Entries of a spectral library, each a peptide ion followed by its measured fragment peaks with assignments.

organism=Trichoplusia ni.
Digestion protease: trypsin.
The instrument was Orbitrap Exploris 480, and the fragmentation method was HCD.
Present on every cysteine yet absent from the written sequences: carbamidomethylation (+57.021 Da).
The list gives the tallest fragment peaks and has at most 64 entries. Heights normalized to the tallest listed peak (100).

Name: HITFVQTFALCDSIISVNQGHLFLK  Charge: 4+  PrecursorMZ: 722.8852
120.0807 100 F immonium
129.1020 19 y1-H2O
130.0864 8 y1-NH3
133.0431 20 C(cam) immonium
136.0759 11
147.1129 14 y1
157.1336 15
159.0917 7
173.1286 8 internal SI-CO
185.0919 7
197.1285 9 internal IT-H2O
201.1236 11 internal SI
212.1028 15
215.1393 15 internal IT
219.1124 7 internal FA
221.1286 9 internal TF-CO
223.1555 13 a2
227.1027 14
229.1182 10
249.1236 7 internal TF
251.1496 21 b2
260.1959 9 y2
274.1212 8 internal LC
276.0649 13 internal CD
298.1397 8 internal DSI-H2O
299.6705 7 b5 2+
316.1507 8 internal DSI
320.1591 8 internal TFA
345.0870 10 internal CDS-H2O
363.0967 16 internal CDS
364.2014 7
405.2189 26 b7-H2O 2+
407.2657 10 y3
414.2222 19 b7 2+
464.7554 8
476.1809 9 internal LCDS
478.7563 11 b8-H2O 2+
481.2554 11 b4-H2O
499.2657 29 b4
570.3378 8 a5
598.3342 42 b5
612.3154 12
714.4328 14 y6
726.3950 23 b6
736.3732 8
737.3790 10
809.4261 25 b7-H2O
827.4434 25 b7
866.9473 7
899.5128 11
913.0076 8
913.5068 12
922.4918 8 y16 2+
956.5318 26 y8
996.5299 11
997.5294 13
1028.5338 8
1033.5210 11
1045.5436 16 b9
1055.5996 11 y9
1142.6321 56 y10
1223.6268 14
1255.7170 39 y11
1368.8053 8 y12
Probability: 99%

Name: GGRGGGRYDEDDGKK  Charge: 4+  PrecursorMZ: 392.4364
129.1022 100 y1-H2O
130.0862 21 y1-NH3
136.0760 5 Y immonium
147.1129 28 y1
166.3594 4
166.6180 31 y3 2+
186.1237 7
204.1339 5
215.1266 4 y4-H2O 2+
218.1495 6
223.1555 12
224.1314 5 y4 2+
231.1239 21
249.1359 3
250.1365 4
251.1507 5
252.1545 8
252.9040 4
258.1840 4 y2-NH3
266.1617 4
275.2085 6 y2
288.1707 4
292.8077 10 b9 3+
299.6609 6 b7 2+
327.1945 9
327.6947 26
328.1967 35
332.2288 16 y3
379.2455 5
380.2480 9
383.2311 7
383.7292 20
385.2250 3
387.1606 3
387.9347 8 p-H2O 4+
388.1853 7 p-H2O 4+ isotope
402.2350 19
402.7165 13
403.2381 37
404.2397 42
410.1965 7
430.1924 4 b9-NH3 2+
438.7066 75 b9 2+
447.2560 10 y4
489.2318 12
497.9022 4
503.2293 26 b10 2+
511.7422 8
516.3223 15
517.3229 22
524.7483 6
551.7376 8 b11-H2O 2+
560.7415 36 b11 2+
562.2797 4 y5
581.2888 4 b7-NH3
618.2515 23 b12 2+
636.3711 5
637.3773 5
653.3831 7
654.3830 19
655.3859 22
1084.6274 3
1479.9595 5
1498.1482 4
Probability: 99%